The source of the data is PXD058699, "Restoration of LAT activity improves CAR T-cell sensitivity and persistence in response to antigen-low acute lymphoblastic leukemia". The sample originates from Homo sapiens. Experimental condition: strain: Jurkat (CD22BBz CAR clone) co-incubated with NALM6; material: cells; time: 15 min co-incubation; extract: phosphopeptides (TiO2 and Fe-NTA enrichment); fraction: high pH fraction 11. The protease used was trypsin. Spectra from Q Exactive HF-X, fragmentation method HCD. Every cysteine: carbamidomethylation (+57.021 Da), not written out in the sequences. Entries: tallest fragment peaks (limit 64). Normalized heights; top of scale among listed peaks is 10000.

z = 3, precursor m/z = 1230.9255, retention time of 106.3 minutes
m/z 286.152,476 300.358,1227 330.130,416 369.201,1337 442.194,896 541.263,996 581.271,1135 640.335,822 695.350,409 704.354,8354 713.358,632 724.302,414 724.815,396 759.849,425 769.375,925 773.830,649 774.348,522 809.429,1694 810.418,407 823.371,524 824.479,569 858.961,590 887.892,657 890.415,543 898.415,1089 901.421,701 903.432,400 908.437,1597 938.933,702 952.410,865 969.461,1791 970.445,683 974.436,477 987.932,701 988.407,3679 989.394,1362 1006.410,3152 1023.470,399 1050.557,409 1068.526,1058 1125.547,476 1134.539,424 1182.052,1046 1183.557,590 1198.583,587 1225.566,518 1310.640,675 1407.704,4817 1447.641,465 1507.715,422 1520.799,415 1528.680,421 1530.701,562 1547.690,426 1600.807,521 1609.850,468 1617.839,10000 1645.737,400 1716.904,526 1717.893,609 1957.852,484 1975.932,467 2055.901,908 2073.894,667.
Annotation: 369.201: y3, 901.421: y8, 1310.640: y12, 1407.704: y13, 704.354: y13²⁺, 1520.799: y14, 1617.839: y15, 809.429: y15²⁺, 1716.904: y16, 858.961: y16²⁺, 286.152: b2, 1006.410: b8, 724.302: b12²⁺, 773.830: b13²⁺, 1645.737: b14, 823.371: b14²⁺, 887.892: b15²⁺, 952.410: b16²⁺, 987.932: b17²⁺, 695.350: y13-H2O²⁺, 1600.807: y15-NH3, 581.271: b5-H3PO4, 908.437: b8-H3PO4, 988.407: b8-H2O, 989.394: b8-NH3, 903.432: b16-H3PO4²⁺, 1957.852: b17-NH3, 938.933: b17-H3PO4²⁺, 1975.932: b18-H3PO4, 2055.901: b18-H2O, 1182.052: b21-H2O²⁺, 330.130: EEA internal, 442.194: PSEQ internal, 541.263: PSEQV internal, 640.335: PSEQVV internal, 1717.893: y16 M+1
Interpretation: ERPES[Phospho]PMVPSEQVVEEAVPLPPQALTTSQDGHR
Confidence in the match: 0.90
Calculated monoisotopic mass: 3689.7397 Da; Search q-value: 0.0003; From protein: FK506-binding protein 15 (FKBP15, Q5T1M5); Organism: Homo sapiens; Order not fixed by the main ion series: E1-R2, P3-V8, P9-Q12, P22-L25, T26-D30, G31-R33